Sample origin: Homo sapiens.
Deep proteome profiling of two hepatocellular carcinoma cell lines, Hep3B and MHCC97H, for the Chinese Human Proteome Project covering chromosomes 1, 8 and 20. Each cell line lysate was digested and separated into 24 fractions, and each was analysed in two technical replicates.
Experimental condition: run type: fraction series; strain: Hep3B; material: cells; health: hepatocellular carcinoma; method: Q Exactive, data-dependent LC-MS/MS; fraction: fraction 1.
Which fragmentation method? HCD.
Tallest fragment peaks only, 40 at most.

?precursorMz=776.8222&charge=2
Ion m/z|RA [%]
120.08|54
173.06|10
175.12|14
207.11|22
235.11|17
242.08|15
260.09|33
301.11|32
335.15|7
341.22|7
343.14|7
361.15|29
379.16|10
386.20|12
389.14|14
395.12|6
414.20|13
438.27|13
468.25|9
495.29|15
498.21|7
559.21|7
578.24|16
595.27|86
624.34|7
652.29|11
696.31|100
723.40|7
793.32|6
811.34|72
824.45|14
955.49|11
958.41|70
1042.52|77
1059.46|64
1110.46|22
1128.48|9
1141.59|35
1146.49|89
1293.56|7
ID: GDSFSTFDTPYC(cam)R
Est. probability: 0.99
Modified residues: carbamidomethylation on C12
Formula: C67H93N17O24S
Calculated monoisotopic mass: 1551.6300 Da
Explained intensity: 67%
Taxon: Homo sapiens
Order not shown by the fragments: G1-D2
Fragment matches:
| m/z | ion |
|---|---|
| 120.08 | Imm-F |
| 173.06 | b(2) |
| 175.12 | y(1) |
| 207.11 | internal SF-CO |
| 235.11 | internal SF |
| 242.08 | b(3)-H2O |
| 260.09 | b(3) |
| 335.15 | y(2) |
| 389.14 | b(4)-H2O |
| 498.21 | y(3) |
| 578.24 | y(4)-NH3 |
| 595.27 | y(4) |
| 696.31 | y(5) |
| 793.32 | y(6)-H2O |
| 811.34 | y(6) |
| 958.41 | y(7) |
| 1059.46 | y(8) |
| 1128.48 | y(9)-H2O |
| 1146.49 | y(9) |
| 1293.56 | y(10) |